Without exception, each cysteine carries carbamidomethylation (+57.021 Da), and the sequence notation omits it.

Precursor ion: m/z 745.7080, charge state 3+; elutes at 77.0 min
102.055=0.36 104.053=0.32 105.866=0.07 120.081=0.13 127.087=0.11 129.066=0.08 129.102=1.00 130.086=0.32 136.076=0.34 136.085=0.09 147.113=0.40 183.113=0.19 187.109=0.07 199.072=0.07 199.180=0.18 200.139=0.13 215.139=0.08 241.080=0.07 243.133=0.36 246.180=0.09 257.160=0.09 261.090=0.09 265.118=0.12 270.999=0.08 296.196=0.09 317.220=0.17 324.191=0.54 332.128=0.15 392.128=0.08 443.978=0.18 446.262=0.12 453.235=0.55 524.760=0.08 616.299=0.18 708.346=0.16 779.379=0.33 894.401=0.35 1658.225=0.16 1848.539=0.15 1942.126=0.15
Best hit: (-17.03)-QVIEYLKQENIDAMMEAVK (99%)
Mods: cyclisation to pyroglutamate on the N-terminus
Formula: C98H159N23O32S2
Calculated mass: 2234.0963 Da
Precursor error: +2.6 ppm
Explained intensity: 76%
Protein: Lipoprotein (FUT82_13940, A0A0B7GWM5)
Protein positions: 183-201
Neutral mass: 2234.102 Da
Residues the ladder does not order: Q1-I3, L6-I11
What each peak is: 102.055 E immonium, 104.053 M immonium, 129.102 y1-H2O, 130.086 y1-NH3, 136.076 Y immonium, 147.113 y1, 183.113 a2, 215.139 int. IE-CO, 243.133 int. IE, 246.180 y2, 257.160 int. KQ, 261.090 int. ME, 296.196 a3, 317.220 y3, 324.191 b3, 332.128 int. MEA, 446.262 y4, 453.235 b4, 616.299 b5, 708.346 y6, 779.379 y7, 894.401 y8

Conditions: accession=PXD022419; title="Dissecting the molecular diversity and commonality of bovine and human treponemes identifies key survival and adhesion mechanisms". Experimental condition: material: cell pellet. Peptides were produced with trypsin as the protease. Analysis was carried out on Q Exactive.